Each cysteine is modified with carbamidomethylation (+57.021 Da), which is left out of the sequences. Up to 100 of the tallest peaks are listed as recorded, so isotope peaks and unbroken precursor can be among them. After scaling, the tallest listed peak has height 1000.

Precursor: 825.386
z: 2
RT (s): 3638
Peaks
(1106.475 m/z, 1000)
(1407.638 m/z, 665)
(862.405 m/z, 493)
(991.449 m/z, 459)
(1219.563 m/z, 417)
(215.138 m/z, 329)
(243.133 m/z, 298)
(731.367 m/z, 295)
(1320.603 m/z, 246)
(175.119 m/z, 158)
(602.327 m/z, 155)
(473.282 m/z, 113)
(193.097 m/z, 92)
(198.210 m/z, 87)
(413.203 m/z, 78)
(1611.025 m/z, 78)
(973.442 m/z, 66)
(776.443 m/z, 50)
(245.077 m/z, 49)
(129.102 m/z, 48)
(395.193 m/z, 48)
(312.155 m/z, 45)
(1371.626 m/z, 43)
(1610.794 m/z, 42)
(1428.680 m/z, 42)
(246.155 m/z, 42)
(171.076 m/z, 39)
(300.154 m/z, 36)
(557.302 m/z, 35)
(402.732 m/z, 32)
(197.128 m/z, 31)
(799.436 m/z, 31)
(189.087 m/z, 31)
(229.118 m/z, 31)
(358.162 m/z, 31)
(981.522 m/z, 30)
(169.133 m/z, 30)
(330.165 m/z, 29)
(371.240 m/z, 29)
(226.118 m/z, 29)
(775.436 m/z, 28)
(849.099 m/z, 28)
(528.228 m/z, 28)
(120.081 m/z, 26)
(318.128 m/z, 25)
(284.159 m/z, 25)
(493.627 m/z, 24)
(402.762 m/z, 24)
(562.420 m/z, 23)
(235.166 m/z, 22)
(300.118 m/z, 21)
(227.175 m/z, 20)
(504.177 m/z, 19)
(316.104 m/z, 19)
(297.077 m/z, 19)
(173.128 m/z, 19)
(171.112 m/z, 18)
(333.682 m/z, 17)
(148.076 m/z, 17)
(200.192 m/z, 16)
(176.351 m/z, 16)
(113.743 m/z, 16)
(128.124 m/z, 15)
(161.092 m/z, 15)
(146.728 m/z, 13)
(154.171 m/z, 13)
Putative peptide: LESTLDEMEENLAR (99%)
Molecular formula: C67H112N18O28S | Calculated monoisotopic mass: 1648.7614 Da | Intensity explained: 80% | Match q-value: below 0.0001 | Neutral mass: 1648.757 Da | Order not shown by the fragments: L1-E2, N11-L12
Fragment assignments:
1106.475  y9
1407.638  y12
862.405  y7
991.449  y8
1219.563  y10
215.138  a2
243.133  b2
731.367  y6
1320.603  y11
175.119  y1
602.327  y5
473.282  y4
413.203  b4-H2O
973.442  y8-H2O
245.077  internal DE
312.155  b3-H2O
246.155  y2
171.076  internal ST-H2O
189.087  internal ST
229.118  internal LD
358.162  internal LDE
330.165  b3
318.128  internal EST
300.118  internal EST-H2O
504.177  internal MEEN
161.092  internal ST-CO

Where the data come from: Sample species: Schistosoma mansoni. Recorded for this sample: material: esophageal fragment of adult worm; time: adult, 45 days after mouse infection. The digestion used trypsin. Run on Q Exactive HF.